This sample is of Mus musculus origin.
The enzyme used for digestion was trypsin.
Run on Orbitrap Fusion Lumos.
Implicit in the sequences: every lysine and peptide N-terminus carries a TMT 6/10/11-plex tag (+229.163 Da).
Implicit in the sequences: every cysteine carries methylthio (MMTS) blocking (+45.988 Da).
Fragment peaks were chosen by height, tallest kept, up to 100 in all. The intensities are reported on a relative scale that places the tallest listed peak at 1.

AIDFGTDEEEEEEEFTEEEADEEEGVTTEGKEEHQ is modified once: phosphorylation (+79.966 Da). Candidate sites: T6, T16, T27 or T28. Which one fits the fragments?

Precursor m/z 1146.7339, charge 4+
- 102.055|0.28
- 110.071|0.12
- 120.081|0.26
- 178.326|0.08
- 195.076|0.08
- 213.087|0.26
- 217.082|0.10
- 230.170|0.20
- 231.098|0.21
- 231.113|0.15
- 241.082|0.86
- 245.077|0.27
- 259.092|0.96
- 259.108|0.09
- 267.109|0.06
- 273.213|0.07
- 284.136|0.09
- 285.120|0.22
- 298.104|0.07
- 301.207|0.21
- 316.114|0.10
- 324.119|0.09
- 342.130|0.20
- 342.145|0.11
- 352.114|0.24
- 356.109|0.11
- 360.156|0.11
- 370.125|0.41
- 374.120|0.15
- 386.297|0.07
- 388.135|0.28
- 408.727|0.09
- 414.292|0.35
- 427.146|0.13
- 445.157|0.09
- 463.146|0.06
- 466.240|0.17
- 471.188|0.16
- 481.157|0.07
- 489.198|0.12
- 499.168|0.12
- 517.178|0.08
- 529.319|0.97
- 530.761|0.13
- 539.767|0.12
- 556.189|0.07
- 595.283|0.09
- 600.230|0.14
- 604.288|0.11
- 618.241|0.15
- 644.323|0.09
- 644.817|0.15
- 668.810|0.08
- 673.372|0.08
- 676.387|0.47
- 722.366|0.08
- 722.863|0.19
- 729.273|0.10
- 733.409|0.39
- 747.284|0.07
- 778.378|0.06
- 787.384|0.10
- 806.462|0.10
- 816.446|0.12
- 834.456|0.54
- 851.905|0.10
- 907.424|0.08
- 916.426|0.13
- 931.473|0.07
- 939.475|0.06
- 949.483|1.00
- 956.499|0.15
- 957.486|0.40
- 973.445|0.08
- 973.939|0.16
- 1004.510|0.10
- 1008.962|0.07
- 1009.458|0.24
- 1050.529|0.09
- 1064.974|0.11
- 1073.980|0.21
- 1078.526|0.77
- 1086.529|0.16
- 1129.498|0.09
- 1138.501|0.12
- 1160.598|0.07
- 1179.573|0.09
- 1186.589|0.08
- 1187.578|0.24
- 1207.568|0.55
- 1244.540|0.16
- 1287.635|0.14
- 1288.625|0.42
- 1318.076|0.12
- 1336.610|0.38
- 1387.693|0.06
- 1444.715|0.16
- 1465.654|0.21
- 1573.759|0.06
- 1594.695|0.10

The site is T16: AIDFGTDEEEEEEEFT(+79.97)EEEADEEEGVTTEGKEEHQ. b7 at 949.483, b8 at 1078.526 and b9 at 1207.568: consistent with T16, not with T6. The ion evidence from y9²⁺ at 644.323, y11²⁺ at 722.366 and y9 at 1287.635 matches a modified T16 and not a modification on T27. Checked against y9²⁺ at 644.323, y8 at 1186.589 and y9 at 1287.635: T16 fits, no fit for T28.

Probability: 99%
Peak labels: 284.136 (y2) | 956.499 (y6) | 1186.589 (y8) | 1287.635 (y9) | 644.323 (y9²⁺) | 722.366 (y11²⁺) | 973.445 (y15²⁺) | 1008.962 (y16²⁺) | 301.207 (b1) | 414.292 (b2) | 529.319 (b3) | 676.387 (b4) | 733.409 (b5) | 834.456 (b6) | 949.483 (b7) | 1078.526 (b8) | 1207.568 (b9) | 1336.610 (b10) | 1465.654 (b11) | 1594.695 (b12) | 267.109 (y2-NH3) | 939.475 (y6-NH3) | 778.378 (y12-NH3²⁺) | 907.424 (y14-NH3²⁺) | 1064.974 (y17-NH3²⁺) | 1129.498 (y18-NH3²⁺) | 816.446 (b6-H2O) | 931.473 (b7-H2O) | 273.213 (a1) | 386.297 (a2) | 806.462 (a6) | 1050.529 (a8) | 1179.573 (a9) | 213.087 (internal TE-H2O) | 217.082 (internal TD) | 231.098 (internal TE) | 241.082 (internal EE-H2O) | 245.077 (internal DE) | 259.092 (internal EE) | 298.104 (internal EAD-H2O) | 316.114 (internal EAD) | 356.109 (internal DEE-H2O) | 370.125 (internal EEE-H2O) | 374.120 (internal DEE) | 388.135 (internal EEE) | 445.157 (internal EEAD) | 517.178 (internal EEEE) | 673.372 (internal EGKE) | 102.055 (imm. E) | 110.071 (imm. H) | 120.081 (imm. F) | 230.170 (cleaved tag) | 973.939 (y15²⁺ iso1)